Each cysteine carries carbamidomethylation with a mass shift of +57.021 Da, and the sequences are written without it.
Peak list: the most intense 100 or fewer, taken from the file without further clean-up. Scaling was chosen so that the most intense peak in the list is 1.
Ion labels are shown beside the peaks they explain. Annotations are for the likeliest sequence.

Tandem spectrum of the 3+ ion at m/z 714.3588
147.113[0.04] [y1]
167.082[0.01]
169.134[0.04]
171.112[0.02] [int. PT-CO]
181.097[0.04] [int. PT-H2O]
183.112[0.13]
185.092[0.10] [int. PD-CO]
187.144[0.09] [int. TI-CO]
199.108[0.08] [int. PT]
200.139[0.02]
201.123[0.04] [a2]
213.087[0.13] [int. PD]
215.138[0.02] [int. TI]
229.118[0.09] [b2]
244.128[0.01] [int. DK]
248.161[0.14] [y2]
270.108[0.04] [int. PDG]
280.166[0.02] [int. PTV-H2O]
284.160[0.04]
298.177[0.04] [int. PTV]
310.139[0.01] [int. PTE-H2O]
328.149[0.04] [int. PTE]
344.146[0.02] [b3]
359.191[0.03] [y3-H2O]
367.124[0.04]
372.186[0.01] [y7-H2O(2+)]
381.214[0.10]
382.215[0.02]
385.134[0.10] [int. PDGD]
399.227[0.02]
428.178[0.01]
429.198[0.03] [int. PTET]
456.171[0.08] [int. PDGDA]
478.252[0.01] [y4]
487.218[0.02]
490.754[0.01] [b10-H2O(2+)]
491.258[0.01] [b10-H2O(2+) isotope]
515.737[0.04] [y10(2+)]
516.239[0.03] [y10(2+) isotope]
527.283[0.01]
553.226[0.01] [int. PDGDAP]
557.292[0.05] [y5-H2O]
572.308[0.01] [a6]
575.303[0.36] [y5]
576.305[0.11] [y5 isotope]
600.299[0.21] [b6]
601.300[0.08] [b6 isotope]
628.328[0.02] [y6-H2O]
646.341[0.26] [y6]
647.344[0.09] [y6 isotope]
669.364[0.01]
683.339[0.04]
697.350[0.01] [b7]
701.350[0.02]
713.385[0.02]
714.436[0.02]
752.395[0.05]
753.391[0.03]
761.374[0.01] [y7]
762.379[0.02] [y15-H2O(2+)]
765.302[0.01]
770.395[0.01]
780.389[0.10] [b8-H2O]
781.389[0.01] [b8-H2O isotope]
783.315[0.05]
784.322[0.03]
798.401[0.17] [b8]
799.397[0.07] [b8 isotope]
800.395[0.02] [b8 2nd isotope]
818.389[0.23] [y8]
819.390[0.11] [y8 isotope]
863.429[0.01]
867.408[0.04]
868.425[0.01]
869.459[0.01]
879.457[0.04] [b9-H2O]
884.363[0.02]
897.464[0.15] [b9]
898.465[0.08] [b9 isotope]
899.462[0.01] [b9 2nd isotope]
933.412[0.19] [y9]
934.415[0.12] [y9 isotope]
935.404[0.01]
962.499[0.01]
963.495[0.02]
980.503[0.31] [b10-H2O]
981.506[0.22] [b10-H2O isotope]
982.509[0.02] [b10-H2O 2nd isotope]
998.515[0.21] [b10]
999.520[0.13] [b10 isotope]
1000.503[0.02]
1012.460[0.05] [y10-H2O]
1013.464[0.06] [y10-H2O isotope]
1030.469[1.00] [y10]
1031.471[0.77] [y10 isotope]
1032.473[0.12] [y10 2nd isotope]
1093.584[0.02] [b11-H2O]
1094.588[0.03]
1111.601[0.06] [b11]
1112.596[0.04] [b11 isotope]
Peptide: LDDKGAPTVTIPDGDAPTETK
Confidence: very strong, 99%
Error: +0.5 ppm
Explained intensity: 88%
Cleavages seen: 16 of 20
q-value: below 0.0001
Order taken from the database: L1-D2, K4-A6, T18-E19

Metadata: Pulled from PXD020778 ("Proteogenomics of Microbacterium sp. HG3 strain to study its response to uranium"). The biological source of the sample is Microbacterium sp. Conditions of this sample: strain: HG3. Digestion enzyme: trypsin. Run on Q Exactive HF.